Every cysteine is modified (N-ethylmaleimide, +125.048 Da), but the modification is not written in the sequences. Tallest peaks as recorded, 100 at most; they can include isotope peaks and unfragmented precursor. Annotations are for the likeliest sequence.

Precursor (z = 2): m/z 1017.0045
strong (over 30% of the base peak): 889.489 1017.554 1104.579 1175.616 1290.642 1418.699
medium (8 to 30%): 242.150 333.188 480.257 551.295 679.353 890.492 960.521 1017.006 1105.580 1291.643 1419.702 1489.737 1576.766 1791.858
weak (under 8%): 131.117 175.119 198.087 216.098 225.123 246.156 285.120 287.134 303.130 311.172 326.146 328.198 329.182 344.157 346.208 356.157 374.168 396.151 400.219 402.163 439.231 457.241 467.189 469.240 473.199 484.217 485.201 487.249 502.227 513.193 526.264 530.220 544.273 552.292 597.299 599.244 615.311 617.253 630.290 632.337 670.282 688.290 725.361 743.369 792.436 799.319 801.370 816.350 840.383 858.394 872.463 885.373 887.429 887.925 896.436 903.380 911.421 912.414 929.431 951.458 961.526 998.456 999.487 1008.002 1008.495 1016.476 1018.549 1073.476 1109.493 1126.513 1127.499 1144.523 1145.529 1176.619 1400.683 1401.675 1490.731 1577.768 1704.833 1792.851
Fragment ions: 175.12: y1+; 246.16: y2+; 333.19: y3+; 480.26: y4+; 551.30: y5+; 679.35: y6+; 792.44: y7+; 889.49: y8+; 960.52: y9+; 1104.58: y11+; 1175.62: y12+; 1290.64: y13+; 1418.70: y14+; 1489.74: y15+; 1576.77: y16+; 1704.83: y17+; 1791.86: y18+; 896.44: y18++; 242.15: b2+; 329.18: b3+; 457.24: b4+; 544.27: b5+; 615.31: b6+; 743.37: b7+; 858.39: b8+; 929.43: b9+; 1073.48: b11+; 1144.52: b12+; 872.46: y8-NH3+; 1400.68: y14-H2O+; 1401.68: y14-NH3+; 887.43: y18-H2O++; 951.46: y19-H2O++; 225.12: b2-NH3+; 311.17: b3-H2O+; 439.23: b4-H2O+; 526.26: b5-H2O+; 597.30: b6-H2O+; 725.36: b7-H2O+; 840.38: b8-H2O+; 911.42: b9-H2O+; 912.41: b9-NH3+; 998.46: b10-H2O+; 1126.51: b12-H2O+; 1127.50: b12-NH3+; 1008.00: prec-H2O++; 1017.01: prec++; 198.09: internal-QS-H2O; 216.10: internal-QS; 285.12: internal-SQS-H2O; 287.13: internal-QSA; 303.13: internal-SQS; 326.15: internal-QSQ-H2O; 344.16: internal-QSQ; 374.17: internal-SQSA; 402.16: internal-SAQD; 887.93: y18-H2O++ isotope; 890.49: y8+ isotope; 961.53: y9+ isotope; 1008.50: prec-H2O++ isotope; 1105.58: y11+ isotope; 1145.53: b12+ isotope; 1176.62: y12+ isotope; 1291.64: y13+ isotope; 1419.70: y14+ isotope; 1490.73: y15+ isotope; 1577.77: y16+ isotope; 1792.85: y18+ isotope
Sequence: IQSQSAQDASGAPLQAFSAR
Estimated confidence: confident, 99%
Modifications: none
Elemental formula: C85H137N27O31
Mass error: -1.4 ppm
Explained intensity: 78%
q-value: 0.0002
Protein: Yeast cell wall synthesis Kre9/Knh1-like N-terminal domain-containing protein (FGENESH: predicted gene_9.42, A0A0K3CK85)
Position in protein: 107-126
Taxon: Rhodotorula toruloides
Residues the ladder does not order: I1-Q2, S10-G11

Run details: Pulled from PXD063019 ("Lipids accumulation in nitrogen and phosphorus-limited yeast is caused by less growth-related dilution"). Organisms in this study: Yarrowia lipolytica and Rhodotorula toruloides. The study tests whether lipid accumulation in nitrogen- or phosphorus-limited oleaginous yeasts comes from higher lipid biosynthetic flux or from less dilution by growth, using 13C-glucose tracing and quantitative proteomics in Rhodotorula toruloides and Yarrowia lipolytica. These runs are label-free, absolute-quantification proteomics of R. toruloides lysate spiked with the UPS2 standard and fractionated by reverse-phase HPLC. Sample details: strain: IFO0880; material: cells; method: label-free data-dependent acquisition, Orbitrap Fusion Lumos. Cleavage enzyme: trypsin. Fragmented using HCD.